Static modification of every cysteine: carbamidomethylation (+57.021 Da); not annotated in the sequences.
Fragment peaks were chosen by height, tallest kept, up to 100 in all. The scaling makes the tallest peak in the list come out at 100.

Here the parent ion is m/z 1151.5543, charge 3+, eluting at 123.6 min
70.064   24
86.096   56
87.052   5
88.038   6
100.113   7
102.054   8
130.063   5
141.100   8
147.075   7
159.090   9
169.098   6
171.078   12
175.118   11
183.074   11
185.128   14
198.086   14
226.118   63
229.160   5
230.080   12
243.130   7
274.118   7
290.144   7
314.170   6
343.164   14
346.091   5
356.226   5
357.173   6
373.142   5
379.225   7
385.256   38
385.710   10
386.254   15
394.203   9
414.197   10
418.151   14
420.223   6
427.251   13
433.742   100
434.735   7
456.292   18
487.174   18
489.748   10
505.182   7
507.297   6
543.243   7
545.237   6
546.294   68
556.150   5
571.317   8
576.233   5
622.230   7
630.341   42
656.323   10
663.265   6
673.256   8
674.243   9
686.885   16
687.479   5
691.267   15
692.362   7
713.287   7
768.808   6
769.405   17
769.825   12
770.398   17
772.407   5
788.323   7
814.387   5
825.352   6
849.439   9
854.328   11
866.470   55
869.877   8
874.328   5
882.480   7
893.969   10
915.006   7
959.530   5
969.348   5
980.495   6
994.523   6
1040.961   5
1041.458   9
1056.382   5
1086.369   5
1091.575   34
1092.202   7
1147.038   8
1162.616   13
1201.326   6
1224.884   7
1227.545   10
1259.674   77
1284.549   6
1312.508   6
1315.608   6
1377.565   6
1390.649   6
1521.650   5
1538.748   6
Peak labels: imm(P) (70.064), imm(L/I) (86.096), imm(D) (88.038), imm(E) (102.054), imm(W) (159.090), internal PA (169.098), y1 (175.118), internal AL (185.128), internal PQ (226.118), internal SW (274.118), internal LEA (314.170), y3 (385.256), internal ALND (414.197), b4 (418.151), internal PQPP (420.223), internal LLEA (427.251), y8^2 (433.742), y4 (456.292), b5-18 (487.174), b5 (505.182), y10^2 (546.294), y5 (571.317), y12^2 (630.341), b6-18 (673.256), b6-17 (674.243), y13^2 (686.885), b6 (691.267), y8-17 (849.439), b7 (854.328), y8 (866.470), b8 (969.348), y9 (994.523), y10 (1091.575), y11 (1162.616), y12 (1259.674), b11 (1312.508), b13-17 (1521.650)
Suggested sequence: SDNTSWYDDDILLEALNDLPAPQPPTDAPLR
Match confidence: 0.99
Error: -0.3 ppm
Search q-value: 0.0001
Observed mass: 3451.641 Da
Order not shown by the fragments: S1-T4, D9-I11, L12-D18, P24-T26, P29-L30

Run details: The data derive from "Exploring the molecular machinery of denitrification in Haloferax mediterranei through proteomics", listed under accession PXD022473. Taxon: Haloferax mediterranei ATCC 33500. Sample conditions: strain: R-4 (ATCC 33500); material: membrane fraction (detergent micelles); genotype: wild type; treatment: anaerobic with 50 mM nitrate (denitrifying); time: 6 days anaerobic incubation; medium: 20% salt water with 0.5% yeast extract; extract: Triton X-100 solubilised membrane proteins; method: reversed-phase peptide LC, positive ESI QTOF, Auto MS/MS. Proteolysis was carried out with trypsin. Note that fragmentation was by CID.